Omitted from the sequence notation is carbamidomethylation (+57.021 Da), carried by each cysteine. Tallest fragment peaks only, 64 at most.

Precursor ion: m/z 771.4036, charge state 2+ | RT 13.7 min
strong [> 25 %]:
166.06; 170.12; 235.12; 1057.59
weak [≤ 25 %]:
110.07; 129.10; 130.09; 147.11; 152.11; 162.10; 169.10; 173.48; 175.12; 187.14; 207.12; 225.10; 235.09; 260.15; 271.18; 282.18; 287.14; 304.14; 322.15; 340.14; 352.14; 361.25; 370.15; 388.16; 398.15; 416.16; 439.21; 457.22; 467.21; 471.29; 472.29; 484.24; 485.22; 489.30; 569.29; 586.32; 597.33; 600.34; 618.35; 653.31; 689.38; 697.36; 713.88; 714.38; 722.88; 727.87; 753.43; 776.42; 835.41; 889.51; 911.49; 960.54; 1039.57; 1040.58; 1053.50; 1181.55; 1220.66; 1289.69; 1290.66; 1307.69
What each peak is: 147.11 = y1; 361.25 = y2; 489.30 = y3; 618.35 = y4; 689.38 = y5; 776.42 = y6; 889.51 = y7; 960.54 = y8; 1057.59 = y9; 1220.66 = y10; 1307.69 = y11; 722.88 = y12²⁺; 235.12 = b2; 322.15 = b3; 485.22 = b4; 653.31 = b6; 1053.50 = b10; 1181.55 = b11; 129.10 = y1-H2O; 130.09 = y1-NH3; 471.29 = y3-H2O; 600.34 = y4-H2O; 1039.57 = y9-H2O; 1040.58 = y9-NH3; 1289.69 = y11-H2O; 1290.66 = y11-NH3; 713.88 = y12-H2O²⁺; 714.38 = y12-NH3²⁺; 304.14 = b3-H2O; 467.21 = b4-H2O; 835.41 = b8-H2O; 207.12 = a2; 457.22 = a4; 169.10 = int(PA); 225.10 = int(HS); 282.18 = int(PAL); 569.29 = int(PALSAE); 110.07 = Imm-H
Candidate peptides:
* PHSYPALSAEQK[hydroxyisobutyryl]K (fairly high)
Modifications: hydroxyisobutyrylation on K12
Chemical formula: C69H108N18O22
Theoretical neutral mass: 1540.7886 Da
Precursor error: +2.7 ppm
Matched intensity: 67%
Cleavages seen: 12 of 12
Protein's organism: Mus musculus
Neutral mass: 1540.793 Da
Residues the ladder does not order: none

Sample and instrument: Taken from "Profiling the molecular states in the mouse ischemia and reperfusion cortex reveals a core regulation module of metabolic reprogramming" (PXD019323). The sample is from Mus musculus. Protein digestion was performed with trypsin. Peptides were fragmented with HCD and the spectra were recorded on Q Exactive Plus.